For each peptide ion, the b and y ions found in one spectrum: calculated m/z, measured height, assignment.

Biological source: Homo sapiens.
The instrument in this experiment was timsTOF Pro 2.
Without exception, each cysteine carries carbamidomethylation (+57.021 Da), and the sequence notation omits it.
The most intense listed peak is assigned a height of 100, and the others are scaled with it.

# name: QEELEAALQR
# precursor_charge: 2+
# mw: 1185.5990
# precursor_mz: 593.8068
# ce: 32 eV
m/z, Height, label
1058.548, 5, y9
1012.495, 7, b9
929.505, 27, y8
884.436, 3, b8
800.462, 43, y7
771.352, 8, b7
700.315, 5, b6
687.378, 88, y6
629.278, 6, b5
558.336, 100, y5
500.235, 12, b4
487.299, 46, y4
416.262, 28, y3
387.151, 16, b3
303.178, 12, y2
258.108, 21, b2
$$$$

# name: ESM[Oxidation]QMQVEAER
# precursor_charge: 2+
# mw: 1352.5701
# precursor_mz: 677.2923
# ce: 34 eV
m/z, Height, label
990.467, 100, y8
862.409, 35, y7
850.343, 28, b7
751.275, 74, b6
731.368, 47, y6
504.241, 80, y4
375.199, 49, y3
$$$$

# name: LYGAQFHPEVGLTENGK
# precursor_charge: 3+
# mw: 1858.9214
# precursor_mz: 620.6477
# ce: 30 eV
m/z, Height, label
1327.664, 34, y12
1180.596, 30, y11
1043.537, 27, y10
1043.495, 61, b9
946.484, 70, y9
873.926, 78, y16²⁺
792.394, 100, y15²⁺
728.365, 72, y13²⁺
590.801, 78, y11²⁺
548.267, 58, y5
$$$$

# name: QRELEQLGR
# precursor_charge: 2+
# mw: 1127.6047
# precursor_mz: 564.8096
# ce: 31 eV
m/z, Height, label
954.500, 29, b8
844.452, 41, y7
784.395, 51, b6
715.410, 100, y6
656.336, 70, b5
602.326, 69, y5
527.294, 69, b4
473.283, 61, y4
$$$$

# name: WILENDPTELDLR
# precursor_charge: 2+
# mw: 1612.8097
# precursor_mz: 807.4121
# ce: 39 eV
m/z, Height, label
1072.527, 100, y9
958.484, 40, y8
843.457, 62, y7
771.367, 39, b6
542.297, 78, b4
403.230, 85, y3
300.171, 75, b2
$$$$

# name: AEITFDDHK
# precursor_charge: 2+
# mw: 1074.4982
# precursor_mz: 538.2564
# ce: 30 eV
m/z, Height, label
1004.468, 23, y8
875.426, 37, y7
762.342, 83, y6
661.294, 100, y5
514.226, 50, y4
415.219, 44, b4
284.172, 52, y2
$$$$

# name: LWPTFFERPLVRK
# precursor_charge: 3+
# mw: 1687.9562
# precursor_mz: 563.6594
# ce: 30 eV
m/z, Height, label
788.443, 21, y12²⁺
768.520, 18, y6
695.404, 100, y11²⁺
646.877, 24, y10²⁺
596.353, 38, y9²⁺
402.282, 19, y3
300.171, 19, b2
$$$$

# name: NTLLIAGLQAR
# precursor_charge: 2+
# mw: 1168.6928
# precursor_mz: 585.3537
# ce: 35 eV
m/z, Height, label
1055.657, 21, y10
954.609, 20, y9
841.525, 100, y8
728.441, 39, y7
615.357, 81, y6
555.350, 13, b5
544.320, 27, y5
487.299, 24, y4
442.266, 22, b4
374.215, 23, y3
329.182, 31, b3
246.156, 25, y2
$$$$

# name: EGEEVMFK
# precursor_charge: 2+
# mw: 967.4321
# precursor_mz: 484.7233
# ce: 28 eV
m/z, Height, label
839.397, 83, y7
782.375, 70, y6
653.333, 21, y5
544.225, 42, b5
524.290, 46, y4
425.222, 100, y3
294.181, 54, y2
$$$$

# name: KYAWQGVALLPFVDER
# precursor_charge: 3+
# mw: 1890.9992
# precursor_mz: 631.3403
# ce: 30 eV
m/z, Height, label
1130.636, 31, b10
1059.583, 23, y9
1017.552, 33, b9
988.546, 32, y8
904.468, 34, b8
875.462, 23, y7
833.430, 34, b7
762.378, 100, y6
734.362, 26, b6
677.341, 32, b5
665.325, 53, y5
518.257, 70, y4
452.737, 40, b8²⁺
381.693, 74, y6²⁺
$$$$

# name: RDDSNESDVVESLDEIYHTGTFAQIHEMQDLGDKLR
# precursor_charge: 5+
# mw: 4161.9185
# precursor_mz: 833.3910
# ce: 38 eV
m/z, Height, label
1523.732, 34, y26²⁺
1204.599, 27, y10
1180.576, 35, y20²⁺
1117.476, 22, b10
1099.045, 50, y19²⁺
1030.515, 41, y18²⁺
1018.407, 37, b9
979.991, 62, y17²⁺
919.339, 35, b8
804.312, 24, b7
717.280, 32, b6
588.237, 37, b5
559.241, 48, b10²⁺
509.707, 64, b9²⁺
460.173, 100, b8²⁺
416.298, 46, y3
402.660, 59, b7²⁺
359.144, 55, b6²⁺
$$$$

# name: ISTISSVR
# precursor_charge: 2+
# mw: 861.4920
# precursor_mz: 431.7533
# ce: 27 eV
m/z, Height, label
749.415, 70, y7
662.383, 100, y6
561.336, 51, y5
448.251, 71, y4
361.219, 87, y3
$$$$